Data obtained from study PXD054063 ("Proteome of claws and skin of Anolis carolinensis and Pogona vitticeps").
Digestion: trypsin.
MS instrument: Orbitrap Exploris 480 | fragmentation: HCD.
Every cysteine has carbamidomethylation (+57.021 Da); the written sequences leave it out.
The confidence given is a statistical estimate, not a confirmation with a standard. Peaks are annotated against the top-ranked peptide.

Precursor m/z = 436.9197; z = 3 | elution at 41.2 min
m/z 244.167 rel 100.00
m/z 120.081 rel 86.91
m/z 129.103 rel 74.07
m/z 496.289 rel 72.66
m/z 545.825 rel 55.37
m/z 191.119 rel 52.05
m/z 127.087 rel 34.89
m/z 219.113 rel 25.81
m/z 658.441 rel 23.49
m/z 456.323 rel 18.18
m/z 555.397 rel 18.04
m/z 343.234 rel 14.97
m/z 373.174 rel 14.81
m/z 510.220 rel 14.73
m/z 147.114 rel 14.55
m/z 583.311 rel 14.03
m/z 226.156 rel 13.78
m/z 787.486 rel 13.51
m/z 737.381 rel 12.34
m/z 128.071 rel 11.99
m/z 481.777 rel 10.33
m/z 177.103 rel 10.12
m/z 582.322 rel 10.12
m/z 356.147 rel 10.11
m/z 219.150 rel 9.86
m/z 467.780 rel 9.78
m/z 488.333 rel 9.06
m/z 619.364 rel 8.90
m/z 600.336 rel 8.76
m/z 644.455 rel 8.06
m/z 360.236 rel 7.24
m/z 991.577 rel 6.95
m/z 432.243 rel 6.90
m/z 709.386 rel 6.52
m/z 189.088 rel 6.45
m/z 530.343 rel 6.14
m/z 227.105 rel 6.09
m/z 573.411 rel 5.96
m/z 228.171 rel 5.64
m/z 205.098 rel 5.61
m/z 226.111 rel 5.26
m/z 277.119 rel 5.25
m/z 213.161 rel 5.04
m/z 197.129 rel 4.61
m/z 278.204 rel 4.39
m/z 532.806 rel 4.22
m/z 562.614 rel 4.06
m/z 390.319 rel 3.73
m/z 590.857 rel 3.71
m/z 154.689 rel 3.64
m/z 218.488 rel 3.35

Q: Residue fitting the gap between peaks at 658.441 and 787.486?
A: The gap amounts to 129.045; the matching residue is glutamate (E) at residue mass 129.043.

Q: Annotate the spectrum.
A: 120.081: imm(F); 129.103: y1-H2O; 147.114: y1; 177.103: internal GF-CO; 191.119: a2; 205.098: internal GF; 219.113: b2; 277.119: internal FE; 360.236: y3; 467.780: y8(2+); 488.333: y4; 496.289: y9(2+); 545.825: y10(2+); 619.364: y11(2+); 658.441: y6; 787.486: y7; 991.577: y9

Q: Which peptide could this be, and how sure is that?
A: AFVGFEGIKGRK, 0.99

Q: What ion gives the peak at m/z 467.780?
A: The signal at m/z 467.780 corresponds to y8(2+), namely the last 8 residues (FEGIKGRK), charge 2+.